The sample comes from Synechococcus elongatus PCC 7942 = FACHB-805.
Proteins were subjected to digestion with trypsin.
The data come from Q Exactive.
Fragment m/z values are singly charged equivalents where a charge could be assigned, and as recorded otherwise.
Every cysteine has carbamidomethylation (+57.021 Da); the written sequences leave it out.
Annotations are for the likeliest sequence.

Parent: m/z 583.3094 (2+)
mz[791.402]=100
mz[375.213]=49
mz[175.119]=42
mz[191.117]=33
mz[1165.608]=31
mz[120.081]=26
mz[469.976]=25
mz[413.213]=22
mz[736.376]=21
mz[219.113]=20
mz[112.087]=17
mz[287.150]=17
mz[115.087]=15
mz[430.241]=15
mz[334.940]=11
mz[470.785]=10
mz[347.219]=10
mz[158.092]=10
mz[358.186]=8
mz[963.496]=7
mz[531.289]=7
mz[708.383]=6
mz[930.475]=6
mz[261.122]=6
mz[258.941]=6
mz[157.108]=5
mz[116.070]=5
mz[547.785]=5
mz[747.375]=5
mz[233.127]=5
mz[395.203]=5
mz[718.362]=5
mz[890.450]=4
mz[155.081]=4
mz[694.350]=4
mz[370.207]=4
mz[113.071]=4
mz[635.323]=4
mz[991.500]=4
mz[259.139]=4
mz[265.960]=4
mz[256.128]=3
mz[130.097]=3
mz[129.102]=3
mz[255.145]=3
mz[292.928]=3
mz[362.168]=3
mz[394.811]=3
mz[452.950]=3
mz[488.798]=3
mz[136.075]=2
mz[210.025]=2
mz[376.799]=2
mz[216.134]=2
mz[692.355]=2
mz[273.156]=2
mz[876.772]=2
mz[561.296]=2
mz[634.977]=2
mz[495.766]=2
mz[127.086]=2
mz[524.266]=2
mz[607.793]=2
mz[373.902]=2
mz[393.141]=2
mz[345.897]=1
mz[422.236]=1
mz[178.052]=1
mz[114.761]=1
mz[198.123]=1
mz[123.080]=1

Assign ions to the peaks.
112.087  immonium R-NH3
120.081  immonium F
127.086  int(PG-CO)
136.075  immonium Y
155.081  int(PG)
157.108  y1-H2O
158.092  y1-NH3
175.119  y1
191.117  a2
219.113  b2
233.127  int(PY-CO)
256.128  int(TPG)
259.139  y2-NH3
261.122  int(PY)
347.219  a3
358.186  b3-NH3
362.168  int(PYT)
375.213  b3
413.213  y4-NH3
430.241  y4
531.289  y5
547.785  y9^2+
635.323  b5
694.350  y6
708.383  a6
718.362  b6-H2O
736.376  b6
791.402  y7
890.450  b8
930.475  y8-NH3
963.496  a9
991.500  b9
1165.608  precursor

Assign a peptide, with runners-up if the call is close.
#1 AFRPYTPGTR, probability 99%

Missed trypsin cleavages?
None were missed.

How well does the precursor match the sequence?
A theoretical m/z of 583.3093 puts the error at +0.2 ppm.

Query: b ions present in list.
b2, b3, b5, b6, b8 and b9.